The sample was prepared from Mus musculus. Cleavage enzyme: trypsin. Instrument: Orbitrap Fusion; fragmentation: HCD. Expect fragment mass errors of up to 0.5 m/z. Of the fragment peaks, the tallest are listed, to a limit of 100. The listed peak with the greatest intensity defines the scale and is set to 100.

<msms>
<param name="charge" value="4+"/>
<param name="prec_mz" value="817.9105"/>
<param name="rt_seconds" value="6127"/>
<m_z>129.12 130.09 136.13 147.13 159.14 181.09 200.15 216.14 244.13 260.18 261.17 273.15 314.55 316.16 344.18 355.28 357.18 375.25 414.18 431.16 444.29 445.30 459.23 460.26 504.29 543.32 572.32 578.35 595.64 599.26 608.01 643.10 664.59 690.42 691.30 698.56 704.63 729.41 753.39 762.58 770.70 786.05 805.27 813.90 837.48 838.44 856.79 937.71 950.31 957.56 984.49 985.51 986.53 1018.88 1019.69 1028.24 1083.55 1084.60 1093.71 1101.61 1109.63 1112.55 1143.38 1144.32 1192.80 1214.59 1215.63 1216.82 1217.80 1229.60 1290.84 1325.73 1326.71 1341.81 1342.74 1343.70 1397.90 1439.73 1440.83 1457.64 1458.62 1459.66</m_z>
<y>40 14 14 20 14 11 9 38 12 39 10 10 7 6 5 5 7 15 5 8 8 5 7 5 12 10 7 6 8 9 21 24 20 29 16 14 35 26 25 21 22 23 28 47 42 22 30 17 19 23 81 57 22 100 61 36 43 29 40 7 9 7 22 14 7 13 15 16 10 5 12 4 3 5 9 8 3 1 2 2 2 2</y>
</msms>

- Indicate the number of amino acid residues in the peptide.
  The peptide has 28 residues.

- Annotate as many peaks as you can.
  y1: 147.13
y2: 260.18
y3: 375.25
y4: 504.29
y5: 690.42
y6: 837.48
y7: 984.49
y8: 1083.55
y9: 1214.59
y10: 1342.74
y11: 1457.64
y21+++: 856.79
y22++: 1341.81
y23+++: 937.71
y26+++: 1018.88
b2: 216.14
b3: 273.15
b4: 344.18
b5: 459.23
b10: 957.56
b11++: 543.32
b13++: 664.59
b18+++: 643.10
b20++: 1093.71
b21++: 1143.38
b21+++: 762.58
b22++: 1216.82
y1-H2O: 129.12
y3-H2O: 357.18
y10-NH3: 1325.73
y11-H2O: 1439.73
a4: 316.16
b12++ or y9++: 608.01
b15++ or y12++: 786.05
y16++ or b19++: 1028.24
Imm-W: 159.14
y5 13C: 691.30
y6 13C: 838.44
y7 13C: 985.51
y8 13C: 1084.60
y10-NH3 13C: 1326.71
y10 13C: 1343.70
y11 13C: 1458.62

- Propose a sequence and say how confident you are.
  SQGADKDLAAKEIQDKLDQMVFFWEDIK (secure, 99%)

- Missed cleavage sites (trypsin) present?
  The missed-cleavage count is 3, with no cut after K6, K11 and K16.

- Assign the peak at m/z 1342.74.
  The peak at m/z 1342.74 comes from y10, that is, the last 10 residues (QMVFFWEDIK), charge 1+.

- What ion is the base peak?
  Peak at m/z 1018.88, assigned y26+++: the last 26 residues (GADKDLAAKEIQDKLDQMVFFWEDIK), charge 3+.